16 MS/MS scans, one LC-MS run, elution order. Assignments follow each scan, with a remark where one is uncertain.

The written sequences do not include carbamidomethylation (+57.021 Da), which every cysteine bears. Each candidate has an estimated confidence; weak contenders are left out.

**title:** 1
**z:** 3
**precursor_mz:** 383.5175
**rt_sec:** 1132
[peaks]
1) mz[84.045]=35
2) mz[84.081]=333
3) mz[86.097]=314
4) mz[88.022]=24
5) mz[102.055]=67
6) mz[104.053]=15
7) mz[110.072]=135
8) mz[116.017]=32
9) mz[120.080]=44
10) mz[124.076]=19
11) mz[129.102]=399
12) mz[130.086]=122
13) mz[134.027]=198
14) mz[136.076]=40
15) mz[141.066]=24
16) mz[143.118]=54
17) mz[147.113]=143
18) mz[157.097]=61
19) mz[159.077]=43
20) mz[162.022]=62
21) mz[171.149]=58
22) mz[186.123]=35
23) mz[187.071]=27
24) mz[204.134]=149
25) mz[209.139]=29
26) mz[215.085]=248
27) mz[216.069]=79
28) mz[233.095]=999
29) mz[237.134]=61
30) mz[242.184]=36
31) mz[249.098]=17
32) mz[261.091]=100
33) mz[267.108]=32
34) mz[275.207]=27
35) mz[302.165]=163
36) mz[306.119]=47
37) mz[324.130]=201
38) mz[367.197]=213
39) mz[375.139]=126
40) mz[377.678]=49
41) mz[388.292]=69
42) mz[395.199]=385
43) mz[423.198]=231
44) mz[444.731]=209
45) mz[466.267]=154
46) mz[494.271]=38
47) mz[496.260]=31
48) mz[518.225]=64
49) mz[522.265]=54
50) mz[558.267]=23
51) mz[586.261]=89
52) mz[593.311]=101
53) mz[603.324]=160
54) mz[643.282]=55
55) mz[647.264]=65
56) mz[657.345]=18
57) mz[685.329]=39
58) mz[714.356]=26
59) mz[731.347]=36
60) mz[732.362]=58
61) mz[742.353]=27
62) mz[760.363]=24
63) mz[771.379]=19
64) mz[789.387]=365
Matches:
#1 DGDKGQSQQGK as its M+1 isotope (40%)
Observed mass: 1147.531 Da (M+1 peak)
Peaks accounted for:
y1	147.11
y2	204.13
y7	732.36
y1-18	129.10
y1-17	130.09
y2-18	186.12
y7-18	714.36
Imm-Q-17	84.05
Imm-K-17	84.08

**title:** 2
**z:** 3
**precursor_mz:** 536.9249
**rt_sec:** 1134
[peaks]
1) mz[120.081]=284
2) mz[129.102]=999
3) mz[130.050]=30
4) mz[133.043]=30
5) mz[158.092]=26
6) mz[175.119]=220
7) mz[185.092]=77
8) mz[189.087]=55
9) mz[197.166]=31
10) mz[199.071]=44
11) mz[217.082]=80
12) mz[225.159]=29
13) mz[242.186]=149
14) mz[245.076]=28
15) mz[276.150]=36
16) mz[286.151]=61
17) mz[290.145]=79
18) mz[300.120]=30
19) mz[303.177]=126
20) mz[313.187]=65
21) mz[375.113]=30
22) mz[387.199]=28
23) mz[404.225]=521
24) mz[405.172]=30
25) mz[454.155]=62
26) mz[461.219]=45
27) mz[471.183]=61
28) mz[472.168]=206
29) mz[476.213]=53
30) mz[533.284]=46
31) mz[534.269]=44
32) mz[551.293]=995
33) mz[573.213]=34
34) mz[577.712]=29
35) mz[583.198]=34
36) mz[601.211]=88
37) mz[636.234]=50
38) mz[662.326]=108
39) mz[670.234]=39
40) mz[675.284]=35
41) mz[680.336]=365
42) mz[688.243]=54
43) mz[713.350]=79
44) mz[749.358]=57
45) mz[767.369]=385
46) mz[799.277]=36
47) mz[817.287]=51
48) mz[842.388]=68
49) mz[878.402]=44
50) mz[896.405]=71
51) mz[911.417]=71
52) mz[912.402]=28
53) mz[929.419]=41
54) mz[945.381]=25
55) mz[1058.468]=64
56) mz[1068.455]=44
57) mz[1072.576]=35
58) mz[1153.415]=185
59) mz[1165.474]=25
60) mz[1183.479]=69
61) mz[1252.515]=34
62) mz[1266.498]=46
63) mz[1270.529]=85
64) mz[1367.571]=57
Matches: none found
Observed mass: 1607.753 Da

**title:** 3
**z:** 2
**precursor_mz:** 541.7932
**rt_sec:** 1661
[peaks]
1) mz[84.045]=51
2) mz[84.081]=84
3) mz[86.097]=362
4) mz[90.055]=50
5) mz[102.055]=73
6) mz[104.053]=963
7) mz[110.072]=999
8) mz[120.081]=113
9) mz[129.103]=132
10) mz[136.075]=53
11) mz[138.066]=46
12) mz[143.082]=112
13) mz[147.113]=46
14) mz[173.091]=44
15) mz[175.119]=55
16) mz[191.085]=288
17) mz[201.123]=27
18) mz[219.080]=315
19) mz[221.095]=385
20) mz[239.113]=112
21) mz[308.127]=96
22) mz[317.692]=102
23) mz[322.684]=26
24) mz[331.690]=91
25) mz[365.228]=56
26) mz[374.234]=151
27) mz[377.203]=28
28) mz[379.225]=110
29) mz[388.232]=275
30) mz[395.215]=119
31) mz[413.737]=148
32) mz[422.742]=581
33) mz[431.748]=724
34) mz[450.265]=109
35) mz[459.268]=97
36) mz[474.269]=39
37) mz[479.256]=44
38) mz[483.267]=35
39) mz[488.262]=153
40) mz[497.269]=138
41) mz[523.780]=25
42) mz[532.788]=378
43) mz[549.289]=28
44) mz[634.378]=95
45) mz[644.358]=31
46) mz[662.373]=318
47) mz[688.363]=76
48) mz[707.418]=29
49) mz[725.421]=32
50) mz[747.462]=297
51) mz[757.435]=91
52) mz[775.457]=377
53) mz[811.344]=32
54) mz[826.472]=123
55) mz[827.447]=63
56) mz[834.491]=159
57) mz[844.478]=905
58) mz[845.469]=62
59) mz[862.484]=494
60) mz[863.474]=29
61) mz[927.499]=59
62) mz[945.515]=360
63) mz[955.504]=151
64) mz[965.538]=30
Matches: unassigned
Observed mass: 1081.572 Da

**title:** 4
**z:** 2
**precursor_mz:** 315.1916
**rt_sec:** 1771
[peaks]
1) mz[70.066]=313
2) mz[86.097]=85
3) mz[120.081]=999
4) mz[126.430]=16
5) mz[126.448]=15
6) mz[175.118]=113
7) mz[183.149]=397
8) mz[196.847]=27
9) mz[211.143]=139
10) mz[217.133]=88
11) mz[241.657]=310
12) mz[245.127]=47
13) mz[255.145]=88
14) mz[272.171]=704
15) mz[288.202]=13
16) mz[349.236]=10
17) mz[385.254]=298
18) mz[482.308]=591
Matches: unassigned
Observed mass: 628.369 Da

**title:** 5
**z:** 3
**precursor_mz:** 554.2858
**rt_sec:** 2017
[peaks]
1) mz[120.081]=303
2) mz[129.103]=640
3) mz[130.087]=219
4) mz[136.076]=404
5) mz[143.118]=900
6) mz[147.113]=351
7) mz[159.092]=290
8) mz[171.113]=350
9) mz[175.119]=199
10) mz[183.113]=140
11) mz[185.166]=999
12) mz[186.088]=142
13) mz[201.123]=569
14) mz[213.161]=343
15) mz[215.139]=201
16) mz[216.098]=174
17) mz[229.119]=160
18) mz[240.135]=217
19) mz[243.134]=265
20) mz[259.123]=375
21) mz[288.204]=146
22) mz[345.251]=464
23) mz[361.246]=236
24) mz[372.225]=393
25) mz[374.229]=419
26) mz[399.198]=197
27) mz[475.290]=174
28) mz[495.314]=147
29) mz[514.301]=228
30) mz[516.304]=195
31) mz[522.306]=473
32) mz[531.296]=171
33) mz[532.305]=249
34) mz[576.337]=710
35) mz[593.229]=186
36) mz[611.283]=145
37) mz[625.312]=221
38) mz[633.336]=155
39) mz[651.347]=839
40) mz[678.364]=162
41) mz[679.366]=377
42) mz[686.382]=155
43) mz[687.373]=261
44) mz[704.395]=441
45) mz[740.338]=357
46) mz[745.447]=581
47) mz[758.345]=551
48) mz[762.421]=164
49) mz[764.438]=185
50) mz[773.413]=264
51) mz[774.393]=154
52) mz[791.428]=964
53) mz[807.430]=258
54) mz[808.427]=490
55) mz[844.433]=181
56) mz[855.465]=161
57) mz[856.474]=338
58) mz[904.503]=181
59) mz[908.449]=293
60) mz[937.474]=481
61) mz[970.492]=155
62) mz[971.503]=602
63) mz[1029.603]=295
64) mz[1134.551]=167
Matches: unassigned
Observed mass: 1659.836 Da
Part of the spectrum fits: EKAQWDLSQTNTIK [z=3] - y1 147.11, y3 361.25, y4 475.29, y5 576.34, y6 704.40, b6 758.35, y7 791.43

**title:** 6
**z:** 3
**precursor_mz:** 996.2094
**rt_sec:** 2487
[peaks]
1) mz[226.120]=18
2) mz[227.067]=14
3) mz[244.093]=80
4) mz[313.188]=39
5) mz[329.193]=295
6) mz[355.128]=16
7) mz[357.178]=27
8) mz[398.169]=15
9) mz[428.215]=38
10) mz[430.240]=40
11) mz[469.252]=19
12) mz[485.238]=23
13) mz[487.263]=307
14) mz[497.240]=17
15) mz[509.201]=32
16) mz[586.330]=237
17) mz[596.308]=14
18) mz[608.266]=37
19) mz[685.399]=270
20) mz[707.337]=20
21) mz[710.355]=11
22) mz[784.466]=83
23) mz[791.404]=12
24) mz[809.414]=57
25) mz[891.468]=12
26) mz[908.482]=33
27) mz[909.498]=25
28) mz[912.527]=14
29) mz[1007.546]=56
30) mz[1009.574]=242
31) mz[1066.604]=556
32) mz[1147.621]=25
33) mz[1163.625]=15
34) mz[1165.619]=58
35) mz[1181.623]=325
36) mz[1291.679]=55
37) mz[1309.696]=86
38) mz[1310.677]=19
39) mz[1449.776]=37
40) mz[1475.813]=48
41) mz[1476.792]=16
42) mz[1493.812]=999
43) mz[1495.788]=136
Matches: none found
Observed mass: 2985.606 Da

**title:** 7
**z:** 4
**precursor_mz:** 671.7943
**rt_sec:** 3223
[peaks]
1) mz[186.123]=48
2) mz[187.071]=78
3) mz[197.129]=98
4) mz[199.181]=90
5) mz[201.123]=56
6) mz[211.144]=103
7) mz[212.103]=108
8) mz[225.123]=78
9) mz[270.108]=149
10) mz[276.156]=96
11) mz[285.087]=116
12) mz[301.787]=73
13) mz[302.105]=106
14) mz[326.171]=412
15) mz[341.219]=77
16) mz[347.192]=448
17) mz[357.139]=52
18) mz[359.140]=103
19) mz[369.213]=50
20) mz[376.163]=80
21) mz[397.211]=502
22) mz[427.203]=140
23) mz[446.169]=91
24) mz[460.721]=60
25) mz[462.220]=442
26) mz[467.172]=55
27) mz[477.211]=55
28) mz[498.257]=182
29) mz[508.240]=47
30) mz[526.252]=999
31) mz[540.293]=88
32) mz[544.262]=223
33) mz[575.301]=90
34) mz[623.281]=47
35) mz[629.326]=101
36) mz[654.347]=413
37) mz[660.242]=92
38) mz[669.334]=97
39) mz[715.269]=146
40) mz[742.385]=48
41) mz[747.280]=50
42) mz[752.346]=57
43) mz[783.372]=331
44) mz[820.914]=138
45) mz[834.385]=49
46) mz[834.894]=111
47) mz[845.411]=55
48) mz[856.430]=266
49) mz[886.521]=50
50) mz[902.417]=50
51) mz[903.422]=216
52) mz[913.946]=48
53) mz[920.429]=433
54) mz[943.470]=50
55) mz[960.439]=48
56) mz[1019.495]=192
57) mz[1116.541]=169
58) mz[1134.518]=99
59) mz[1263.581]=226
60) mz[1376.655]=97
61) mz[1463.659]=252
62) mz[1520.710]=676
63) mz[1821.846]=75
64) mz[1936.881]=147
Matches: no peptide assigned
Observed mass: 2683.148 Da
Part of the spectrum fits: WDPNM[Oxidation]SPGDFGSLEDVHNEIHDR [z=4] - y3 427.20, y4 540.29, b5 660.24, y5 669.33, b6 747.28, y6 783.37, y7 920.43, y8 1019.50, y11 1376.66, y13 1520.71, y17 1936.88

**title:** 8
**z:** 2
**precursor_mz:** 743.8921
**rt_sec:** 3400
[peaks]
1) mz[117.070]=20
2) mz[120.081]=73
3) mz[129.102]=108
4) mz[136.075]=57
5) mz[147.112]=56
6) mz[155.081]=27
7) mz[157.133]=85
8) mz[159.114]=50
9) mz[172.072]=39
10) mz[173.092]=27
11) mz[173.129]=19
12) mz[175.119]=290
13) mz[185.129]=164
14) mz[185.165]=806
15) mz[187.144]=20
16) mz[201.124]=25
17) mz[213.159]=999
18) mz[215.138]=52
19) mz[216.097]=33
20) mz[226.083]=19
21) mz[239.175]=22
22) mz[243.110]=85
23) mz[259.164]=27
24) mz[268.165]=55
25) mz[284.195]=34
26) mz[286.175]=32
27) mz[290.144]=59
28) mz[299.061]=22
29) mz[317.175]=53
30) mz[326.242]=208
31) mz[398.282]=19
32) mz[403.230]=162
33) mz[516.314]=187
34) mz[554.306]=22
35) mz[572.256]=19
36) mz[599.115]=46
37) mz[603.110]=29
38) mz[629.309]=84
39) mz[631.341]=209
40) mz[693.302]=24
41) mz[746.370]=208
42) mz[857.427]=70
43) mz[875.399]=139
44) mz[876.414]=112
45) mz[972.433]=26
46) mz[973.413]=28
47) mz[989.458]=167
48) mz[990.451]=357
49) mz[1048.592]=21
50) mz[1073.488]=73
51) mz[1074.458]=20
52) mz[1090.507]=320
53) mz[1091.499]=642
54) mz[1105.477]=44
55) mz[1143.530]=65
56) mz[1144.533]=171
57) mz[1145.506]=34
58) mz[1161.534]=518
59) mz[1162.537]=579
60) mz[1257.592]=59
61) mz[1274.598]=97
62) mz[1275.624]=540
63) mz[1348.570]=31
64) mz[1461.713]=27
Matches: not identified
Observed mass: 1485.770 Da

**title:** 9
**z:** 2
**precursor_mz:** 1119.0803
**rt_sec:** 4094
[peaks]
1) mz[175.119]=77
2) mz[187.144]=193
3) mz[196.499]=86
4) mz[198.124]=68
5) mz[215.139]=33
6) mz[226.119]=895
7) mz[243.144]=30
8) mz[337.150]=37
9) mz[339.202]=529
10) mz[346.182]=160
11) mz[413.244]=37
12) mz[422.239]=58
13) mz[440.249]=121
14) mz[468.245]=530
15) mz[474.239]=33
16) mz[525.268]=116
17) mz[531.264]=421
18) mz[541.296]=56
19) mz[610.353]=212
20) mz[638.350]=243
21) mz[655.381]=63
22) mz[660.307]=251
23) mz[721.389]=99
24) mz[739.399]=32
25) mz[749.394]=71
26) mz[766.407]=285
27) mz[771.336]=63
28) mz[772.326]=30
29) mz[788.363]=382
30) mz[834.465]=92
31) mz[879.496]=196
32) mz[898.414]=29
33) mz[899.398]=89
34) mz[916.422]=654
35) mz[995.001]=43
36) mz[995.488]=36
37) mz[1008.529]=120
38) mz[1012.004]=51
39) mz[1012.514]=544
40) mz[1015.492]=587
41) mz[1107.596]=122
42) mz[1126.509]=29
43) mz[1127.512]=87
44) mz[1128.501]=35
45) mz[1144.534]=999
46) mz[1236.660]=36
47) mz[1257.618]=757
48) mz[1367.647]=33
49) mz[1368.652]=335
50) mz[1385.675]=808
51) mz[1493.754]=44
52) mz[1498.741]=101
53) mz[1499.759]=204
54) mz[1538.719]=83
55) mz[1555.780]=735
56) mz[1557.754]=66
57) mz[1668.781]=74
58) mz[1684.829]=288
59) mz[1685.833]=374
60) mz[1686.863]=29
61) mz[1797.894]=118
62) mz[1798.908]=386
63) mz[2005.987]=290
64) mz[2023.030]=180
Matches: unassigned
Observed mass: 2236.146 Da

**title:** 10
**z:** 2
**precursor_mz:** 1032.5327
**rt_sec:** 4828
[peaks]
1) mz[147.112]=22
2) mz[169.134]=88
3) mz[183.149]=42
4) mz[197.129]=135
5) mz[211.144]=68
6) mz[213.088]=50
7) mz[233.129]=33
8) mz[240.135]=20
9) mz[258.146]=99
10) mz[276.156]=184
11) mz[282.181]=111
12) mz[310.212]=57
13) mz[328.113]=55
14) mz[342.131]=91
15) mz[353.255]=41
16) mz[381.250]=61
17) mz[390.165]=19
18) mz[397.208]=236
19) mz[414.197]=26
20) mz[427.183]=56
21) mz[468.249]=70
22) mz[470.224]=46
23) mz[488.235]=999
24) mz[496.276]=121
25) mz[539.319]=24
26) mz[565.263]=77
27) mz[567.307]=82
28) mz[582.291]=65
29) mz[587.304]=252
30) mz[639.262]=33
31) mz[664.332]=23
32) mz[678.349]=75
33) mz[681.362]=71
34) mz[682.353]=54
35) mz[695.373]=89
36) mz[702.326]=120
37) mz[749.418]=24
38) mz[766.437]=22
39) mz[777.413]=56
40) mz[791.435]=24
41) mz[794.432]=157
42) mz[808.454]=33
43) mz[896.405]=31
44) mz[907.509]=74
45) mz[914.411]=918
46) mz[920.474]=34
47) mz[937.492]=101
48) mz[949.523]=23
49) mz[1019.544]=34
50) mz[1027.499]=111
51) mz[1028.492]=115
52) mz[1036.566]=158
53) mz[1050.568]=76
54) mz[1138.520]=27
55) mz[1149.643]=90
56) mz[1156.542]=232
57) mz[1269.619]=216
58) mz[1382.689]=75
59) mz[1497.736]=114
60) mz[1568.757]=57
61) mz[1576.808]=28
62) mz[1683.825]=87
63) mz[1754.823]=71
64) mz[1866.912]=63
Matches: unidentified
Observed mass: 2063.051 Da
Part of the spectrum fits: VPLADANLLEIPDDVPDEK [z=2] - y1 147.11, b2 197.13, y2 276.16, b3 310.21, b4 381.25, y4 488.24, b5 496.28, y5 587.30, y6 702.33, y8 914.41, y9 1027.50, b10 1036.57, y10 1156.54, y11 1269.62

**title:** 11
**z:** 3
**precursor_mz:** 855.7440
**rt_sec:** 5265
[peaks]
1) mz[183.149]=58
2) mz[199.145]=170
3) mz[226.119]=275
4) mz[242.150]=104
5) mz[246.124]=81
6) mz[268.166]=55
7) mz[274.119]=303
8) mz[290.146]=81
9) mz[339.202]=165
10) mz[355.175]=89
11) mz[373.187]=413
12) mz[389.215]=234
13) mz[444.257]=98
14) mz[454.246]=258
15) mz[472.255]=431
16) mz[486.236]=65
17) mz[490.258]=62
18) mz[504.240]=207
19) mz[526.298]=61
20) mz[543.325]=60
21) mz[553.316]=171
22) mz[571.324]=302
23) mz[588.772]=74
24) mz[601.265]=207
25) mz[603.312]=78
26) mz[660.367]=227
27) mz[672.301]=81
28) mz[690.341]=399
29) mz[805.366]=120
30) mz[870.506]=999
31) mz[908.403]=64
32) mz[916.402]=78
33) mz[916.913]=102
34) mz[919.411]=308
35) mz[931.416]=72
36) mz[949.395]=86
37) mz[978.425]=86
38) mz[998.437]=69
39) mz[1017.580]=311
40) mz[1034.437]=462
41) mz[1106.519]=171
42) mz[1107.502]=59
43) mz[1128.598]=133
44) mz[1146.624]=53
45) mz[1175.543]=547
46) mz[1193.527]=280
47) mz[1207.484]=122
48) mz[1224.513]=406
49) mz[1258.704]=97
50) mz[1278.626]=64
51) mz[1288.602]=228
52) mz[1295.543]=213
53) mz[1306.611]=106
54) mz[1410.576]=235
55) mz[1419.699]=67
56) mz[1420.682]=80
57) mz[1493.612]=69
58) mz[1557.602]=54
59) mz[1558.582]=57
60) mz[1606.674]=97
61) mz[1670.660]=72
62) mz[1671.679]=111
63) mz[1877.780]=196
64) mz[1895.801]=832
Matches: unidentified
Observed mass: 2564.210 Da

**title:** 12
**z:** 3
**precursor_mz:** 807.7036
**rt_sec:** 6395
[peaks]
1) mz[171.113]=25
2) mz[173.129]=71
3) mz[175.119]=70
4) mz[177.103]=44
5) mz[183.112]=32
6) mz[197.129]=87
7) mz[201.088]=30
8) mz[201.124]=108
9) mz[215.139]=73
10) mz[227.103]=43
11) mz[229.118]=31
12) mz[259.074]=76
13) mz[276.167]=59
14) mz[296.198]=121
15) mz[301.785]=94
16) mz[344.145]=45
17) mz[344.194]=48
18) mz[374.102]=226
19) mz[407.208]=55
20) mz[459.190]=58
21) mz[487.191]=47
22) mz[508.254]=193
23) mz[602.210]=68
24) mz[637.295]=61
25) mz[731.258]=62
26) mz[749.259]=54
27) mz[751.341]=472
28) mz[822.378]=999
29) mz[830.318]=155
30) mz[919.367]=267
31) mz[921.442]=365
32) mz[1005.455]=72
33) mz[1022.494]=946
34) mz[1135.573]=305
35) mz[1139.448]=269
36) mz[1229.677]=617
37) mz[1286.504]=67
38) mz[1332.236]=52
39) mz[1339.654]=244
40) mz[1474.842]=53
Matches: no reliable match
Observed mass: 2420.089 Da

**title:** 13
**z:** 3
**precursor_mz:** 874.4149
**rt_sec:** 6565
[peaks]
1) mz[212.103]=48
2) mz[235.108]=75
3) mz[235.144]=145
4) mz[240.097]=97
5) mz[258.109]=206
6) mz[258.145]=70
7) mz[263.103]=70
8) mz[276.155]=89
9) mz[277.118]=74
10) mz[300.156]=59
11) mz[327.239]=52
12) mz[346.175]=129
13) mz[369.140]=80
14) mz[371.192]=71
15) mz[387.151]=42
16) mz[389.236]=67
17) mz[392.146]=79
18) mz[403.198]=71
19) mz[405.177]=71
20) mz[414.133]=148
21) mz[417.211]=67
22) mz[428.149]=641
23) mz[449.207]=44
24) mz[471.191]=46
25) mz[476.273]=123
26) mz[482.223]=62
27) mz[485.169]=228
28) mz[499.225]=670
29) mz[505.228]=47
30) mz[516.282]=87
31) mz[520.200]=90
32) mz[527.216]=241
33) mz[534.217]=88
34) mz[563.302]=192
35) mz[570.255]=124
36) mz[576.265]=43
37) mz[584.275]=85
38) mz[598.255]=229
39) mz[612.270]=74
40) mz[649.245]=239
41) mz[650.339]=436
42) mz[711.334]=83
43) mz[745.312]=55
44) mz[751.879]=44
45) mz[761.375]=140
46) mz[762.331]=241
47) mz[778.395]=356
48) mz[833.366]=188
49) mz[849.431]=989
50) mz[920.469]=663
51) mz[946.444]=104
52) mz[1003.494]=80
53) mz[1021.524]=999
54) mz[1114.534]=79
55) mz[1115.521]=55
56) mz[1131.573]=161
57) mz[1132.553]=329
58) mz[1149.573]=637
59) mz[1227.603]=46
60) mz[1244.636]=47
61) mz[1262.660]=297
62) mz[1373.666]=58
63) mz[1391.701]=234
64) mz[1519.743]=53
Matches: unidentified
Observed mass: 2620.223 Da

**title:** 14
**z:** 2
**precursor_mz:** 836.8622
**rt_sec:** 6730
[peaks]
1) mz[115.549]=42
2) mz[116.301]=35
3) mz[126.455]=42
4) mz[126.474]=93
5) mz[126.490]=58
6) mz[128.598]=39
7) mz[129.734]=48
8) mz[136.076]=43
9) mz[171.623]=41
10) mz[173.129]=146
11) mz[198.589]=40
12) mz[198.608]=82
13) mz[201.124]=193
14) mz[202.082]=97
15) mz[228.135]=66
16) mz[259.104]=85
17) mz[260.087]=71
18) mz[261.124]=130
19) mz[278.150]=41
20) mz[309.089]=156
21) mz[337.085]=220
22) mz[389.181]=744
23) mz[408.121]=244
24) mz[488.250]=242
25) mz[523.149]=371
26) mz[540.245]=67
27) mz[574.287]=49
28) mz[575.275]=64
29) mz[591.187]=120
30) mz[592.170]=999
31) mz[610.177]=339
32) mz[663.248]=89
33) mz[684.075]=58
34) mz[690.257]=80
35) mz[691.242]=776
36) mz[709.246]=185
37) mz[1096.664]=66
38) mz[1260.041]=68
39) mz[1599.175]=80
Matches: none found
Observed mass: 1671.710 Da

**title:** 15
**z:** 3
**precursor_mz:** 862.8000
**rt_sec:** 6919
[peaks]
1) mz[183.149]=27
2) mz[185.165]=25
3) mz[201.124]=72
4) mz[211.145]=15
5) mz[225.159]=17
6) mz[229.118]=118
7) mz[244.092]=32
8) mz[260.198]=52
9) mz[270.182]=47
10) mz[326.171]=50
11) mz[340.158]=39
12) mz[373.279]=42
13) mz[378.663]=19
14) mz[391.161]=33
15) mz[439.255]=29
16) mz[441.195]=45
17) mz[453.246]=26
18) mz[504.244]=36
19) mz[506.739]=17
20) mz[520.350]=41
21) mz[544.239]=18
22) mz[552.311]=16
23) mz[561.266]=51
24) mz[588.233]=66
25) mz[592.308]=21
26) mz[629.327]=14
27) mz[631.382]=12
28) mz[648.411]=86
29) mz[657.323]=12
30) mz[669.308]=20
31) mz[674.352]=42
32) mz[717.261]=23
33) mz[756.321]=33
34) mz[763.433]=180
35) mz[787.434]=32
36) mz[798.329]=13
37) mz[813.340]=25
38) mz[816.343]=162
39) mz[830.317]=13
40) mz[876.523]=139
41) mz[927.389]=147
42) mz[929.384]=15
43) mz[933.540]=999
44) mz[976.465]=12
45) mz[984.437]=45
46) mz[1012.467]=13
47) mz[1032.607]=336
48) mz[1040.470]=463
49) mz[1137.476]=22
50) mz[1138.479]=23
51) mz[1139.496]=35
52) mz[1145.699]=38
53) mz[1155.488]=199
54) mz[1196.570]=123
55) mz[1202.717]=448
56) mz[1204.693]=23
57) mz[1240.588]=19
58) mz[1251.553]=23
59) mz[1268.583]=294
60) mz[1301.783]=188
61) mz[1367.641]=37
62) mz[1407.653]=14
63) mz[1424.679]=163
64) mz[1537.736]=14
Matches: unidentified
Observed mass: 2585.378 Da

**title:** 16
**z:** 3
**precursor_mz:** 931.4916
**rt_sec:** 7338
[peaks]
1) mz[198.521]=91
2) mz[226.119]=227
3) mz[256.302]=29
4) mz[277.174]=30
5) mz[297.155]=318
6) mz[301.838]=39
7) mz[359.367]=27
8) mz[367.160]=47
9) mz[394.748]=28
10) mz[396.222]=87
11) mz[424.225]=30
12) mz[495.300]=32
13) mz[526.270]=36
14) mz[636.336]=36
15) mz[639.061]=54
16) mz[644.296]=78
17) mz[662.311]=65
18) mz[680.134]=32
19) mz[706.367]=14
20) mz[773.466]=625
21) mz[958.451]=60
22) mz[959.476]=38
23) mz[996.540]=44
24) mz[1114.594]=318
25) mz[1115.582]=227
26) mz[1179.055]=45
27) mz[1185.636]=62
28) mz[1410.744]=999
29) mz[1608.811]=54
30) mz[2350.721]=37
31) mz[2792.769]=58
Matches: not identified
Observed mass: 2791.453 Da

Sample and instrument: In terms of species, the sample is from Sordaria macrospora. Sample conditions: strain: R19027 (wild type); genotype: wild type; genome: PRJNA391581; material: mycelium; time: 7 days; medium: BMM liquid medium; method: trypsin digestion, pH 8. Enzyme: trypsin.